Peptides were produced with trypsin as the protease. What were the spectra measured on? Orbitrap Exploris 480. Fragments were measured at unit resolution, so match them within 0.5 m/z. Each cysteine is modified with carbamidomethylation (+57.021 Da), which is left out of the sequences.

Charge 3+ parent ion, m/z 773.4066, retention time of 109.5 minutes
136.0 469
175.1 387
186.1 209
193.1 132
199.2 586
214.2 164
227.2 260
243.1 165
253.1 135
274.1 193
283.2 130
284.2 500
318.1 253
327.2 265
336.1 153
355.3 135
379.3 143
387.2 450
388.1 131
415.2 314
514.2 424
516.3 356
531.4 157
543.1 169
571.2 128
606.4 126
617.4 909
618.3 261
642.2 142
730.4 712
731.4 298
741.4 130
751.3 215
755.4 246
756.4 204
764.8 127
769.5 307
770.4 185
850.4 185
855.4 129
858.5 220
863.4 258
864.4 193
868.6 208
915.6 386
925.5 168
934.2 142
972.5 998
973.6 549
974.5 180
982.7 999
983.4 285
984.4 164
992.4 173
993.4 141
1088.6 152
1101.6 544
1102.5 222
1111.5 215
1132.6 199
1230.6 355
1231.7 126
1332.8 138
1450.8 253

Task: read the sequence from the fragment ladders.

With a charge of 3+, the precursor at m/z 773.4066 amounts to 2317.198 Da as a neutral molecule.

Take water plus a proton (19.018) as the start and read the y series from the C-terminus:
y1 175.1: +156.1 = R
y2 274.1: +99.0 = V
y3 387.2: +113.1 = L/I
y4 516.3: +129.1 = E
y5 617.4: +101.1 = T
y6 730.4: +113.0 = L/I
y7 858.5: +128.1 = K/Q
y8 915.6: +57.1 = G
y9 972.5: +56.9 = G
y10 1101.6: +129.1 = E
y11 1230.6: +129.0 = E
y13 1450.8: +220.2 = a gap that could be G + Y
Remainder from the last y ion to MH+: 867.4 = a stretch that the mass alone does not identify

b ladder from the N-terminus, baseline proton = 1.007:
b2 227.2: +226.2 = a gap that could be E + P, or L/I + L/I
b3 284.2: +57.0 = G
b4 355.3: +71.1 = A
b? 606.4: +251.1 = a gap that could be H + N
b? 769.5: +163.1 = Y
b? 868.6: +99.1 = V
b? 925.5: +56.9 = G
b? 1088.6: +163.1 = Y

So far the sequence reads [226.2]GA[251.1]YVGYEEGG(K/Q)LTELVR, with masses in place of the unread parts. Each L may be isoleucine.

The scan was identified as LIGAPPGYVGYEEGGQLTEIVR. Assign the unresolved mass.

226.2 = LI (calculated 226.168)
251.1 = PPG (calculated 251.127)
Total: 2317.195 Da calculated, 2317.198 Da from the precursor.

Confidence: 0.99
Fragment ions:
175.1,y1
274.1,y2
387.2,y3
516.3,y4
617.4,y5
730.4,y6
858.5,y7
915.6,y8
972.5,y9
1101.6,y10
1230.6,y11
1450.8,y13
934.2,y17^2
982.7,y18^2
227.2,b2
284.2,b3
355.3,b4
606.4,b7
769.5,b8
868.6,b9
925.5,b10
1088.6,b11
531.4,b6-H2O
751.3,b8-H2O
199.2,a2
741.4,a8
136.0,immonium Y
388.1,y3 13C
618.3,y5 13C
731.4,y6 13C
770.4,b8 13C
973.6,y9 13C
1102.5,y10 13C
1231.7,y11 13C